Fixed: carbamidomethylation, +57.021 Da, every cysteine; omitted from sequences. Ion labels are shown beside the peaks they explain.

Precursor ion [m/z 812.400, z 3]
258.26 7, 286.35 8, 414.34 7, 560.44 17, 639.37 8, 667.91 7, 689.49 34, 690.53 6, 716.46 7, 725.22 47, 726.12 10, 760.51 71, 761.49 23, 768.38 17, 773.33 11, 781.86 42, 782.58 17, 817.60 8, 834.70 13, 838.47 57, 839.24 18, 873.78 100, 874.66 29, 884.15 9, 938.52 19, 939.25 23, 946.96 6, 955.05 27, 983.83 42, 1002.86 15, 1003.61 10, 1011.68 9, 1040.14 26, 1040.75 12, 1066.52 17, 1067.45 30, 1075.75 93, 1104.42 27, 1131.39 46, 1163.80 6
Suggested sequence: unassigned

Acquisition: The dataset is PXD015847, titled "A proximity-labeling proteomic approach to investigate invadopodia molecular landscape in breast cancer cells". The sample originates from Homo sapiens. The sample: strain: MDA-MB-231; material: cells; extract: avidin pulldown of biotinylated proteins. Digestion was done with trypsin. The mass spectrometer used for acquisition was LTQ Orbitrap Velos. Fragment tolerance: 0.5 m/z.